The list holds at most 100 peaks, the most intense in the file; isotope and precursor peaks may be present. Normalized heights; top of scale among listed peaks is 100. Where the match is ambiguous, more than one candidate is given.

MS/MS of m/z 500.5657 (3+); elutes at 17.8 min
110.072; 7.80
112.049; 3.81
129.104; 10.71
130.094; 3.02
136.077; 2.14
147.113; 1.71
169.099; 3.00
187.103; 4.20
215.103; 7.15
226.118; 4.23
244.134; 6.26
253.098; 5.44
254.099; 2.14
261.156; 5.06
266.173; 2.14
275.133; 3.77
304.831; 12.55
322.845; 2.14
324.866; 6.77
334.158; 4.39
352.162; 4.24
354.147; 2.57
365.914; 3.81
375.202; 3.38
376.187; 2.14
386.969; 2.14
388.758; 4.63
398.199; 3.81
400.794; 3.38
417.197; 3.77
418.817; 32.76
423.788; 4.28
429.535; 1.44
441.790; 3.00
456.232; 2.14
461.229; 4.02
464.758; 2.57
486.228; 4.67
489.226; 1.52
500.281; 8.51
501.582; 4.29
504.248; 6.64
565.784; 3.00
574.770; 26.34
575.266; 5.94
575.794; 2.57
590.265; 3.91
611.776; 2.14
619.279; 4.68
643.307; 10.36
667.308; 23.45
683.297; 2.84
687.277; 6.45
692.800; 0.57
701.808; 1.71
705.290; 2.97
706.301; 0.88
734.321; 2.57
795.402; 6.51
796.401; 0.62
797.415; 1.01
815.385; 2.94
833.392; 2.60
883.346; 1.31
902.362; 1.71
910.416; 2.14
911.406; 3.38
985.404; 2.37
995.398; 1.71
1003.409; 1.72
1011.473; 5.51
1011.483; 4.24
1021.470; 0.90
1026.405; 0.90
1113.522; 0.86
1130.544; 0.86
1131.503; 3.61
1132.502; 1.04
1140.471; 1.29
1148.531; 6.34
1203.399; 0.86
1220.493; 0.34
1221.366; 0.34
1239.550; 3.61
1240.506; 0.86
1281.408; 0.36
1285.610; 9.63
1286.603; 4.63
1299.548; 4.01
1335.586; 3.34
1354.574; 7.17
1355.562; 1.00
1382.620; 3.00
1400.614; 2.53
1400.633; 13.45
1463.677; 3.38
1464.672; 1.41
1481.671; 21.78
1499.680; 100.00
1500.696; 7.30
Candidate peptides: {"VDHHTDKYENNK": "very strong"}
Modifications: none
Formula: C63H94N20O23
Theoretical neutral mass: 1498.6801 Da
Explained intensity: 59%
Protein: Coagulation factor XIII A chain (F13A1, P00488)
Precursor neutral mass: 1498.675 Da
Order taken from the database: none
Fragment annotation: {"147.113": "y_1", "261.156": "y_2", "375.202": "y_3", "504.248": "y_4", "667.308": "y_5", "334.158": "y_5^2", "795.402": "y_6", "398.199": "y_6^2", "910.416": "y_7", "1011.473": "y_8", "1148.531": "y_9", "574.770": "y_9^2", "1285.610": "y_10", "643.307": "y_10^2", "1400.614": "y_11", "215.103": "b_2", "352.162": "b_3", "489.226": "b_4", "590.265": "b_5", "705.290": "b_6", "833.392": "b_7", "417.197": "b_7^2", "1239.550": "b_10", "129.104": "y_1-H2O", "244.134": "y_2-NH3", "486.228": "y_4-H2O", "1130.544": "y_9-H2O", "1131.503": "y_9-NH3", "1382.620": "y_11-H2O", "687.277": "b_6-H2O", "815.385": "b_7-H2O", "1335.586": "b_11-H2O", "461.229": "a_4", "1499.680": "precursor", "110.072": "H immonium", "136.077": "Y immonium", "575.266": "y_9^2 13C", "796.401": "y_6 13C", "1132.502": "y_9-NH3 13C", "1286.603": "y_10 13C", "1500.696": "precursor 13C"}

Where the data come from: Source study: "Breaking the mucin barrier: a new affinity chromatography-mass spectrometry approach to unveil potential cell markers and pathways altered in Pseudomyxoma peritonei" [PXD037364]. The study covers Homo sapiens and Trypanosoma cruzi cruzi. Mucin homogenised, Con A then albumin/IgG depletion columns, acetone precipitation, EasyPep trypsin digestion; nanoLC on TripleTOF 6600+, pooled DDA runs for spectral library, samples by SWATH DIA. The enzyme used for digestion was trypsin. MS used: TripleTOF 6600.